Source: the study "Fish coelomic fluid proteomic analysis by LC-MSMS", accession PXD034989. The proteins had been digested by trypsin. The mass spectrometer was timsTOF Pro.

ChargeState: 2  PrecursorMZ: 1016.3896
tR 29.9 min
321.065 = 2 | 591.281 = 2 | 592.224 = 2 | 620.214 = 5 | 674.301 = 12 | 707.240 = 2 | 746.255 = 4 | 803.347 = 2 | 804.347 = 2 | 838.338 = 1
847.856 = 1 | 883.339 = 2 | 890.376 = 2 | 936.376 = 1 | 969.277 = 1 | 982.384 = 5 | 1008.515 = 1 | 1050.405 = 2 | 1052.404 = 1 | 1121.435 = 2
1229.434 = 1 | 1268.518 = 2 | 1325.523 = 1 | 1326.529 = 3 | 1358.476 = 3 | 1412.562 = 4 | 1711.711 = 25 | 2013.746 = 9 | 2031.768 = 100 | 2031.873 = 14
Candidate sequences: {"C(cam)C(cam)PTTSGFAC(cam)SEPC(cam)GQGR": 0.99}
Modifications: carbamidomethylation on C1, carbamidomethylation on C2, carbamidomethylation on C10 and carbamidomethylation on C14; Formula: C78H122N26O30S4; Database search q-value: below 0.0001; Measured neutral mass: 2030.765 Da
Matched peaks: {"b2": 321.065, "a5": 592.224, "b5": 620.214, "y6": 674.301, "b6": 707.240, "b7-H2O": 746.255, "y7": 803.347, "y16-NH3^2": 847.856, "y8": 890.376, "y17^2": 936.376, "b9": 982.384, "y9": 1050.405, "y10": 1121.435, "b11": 1229.434, "y11": 1268.518, "y12": 1325.523, "b12": 1358.476, "y13": 1412.562, "y16": 1711.711, "precursor": 2031.768}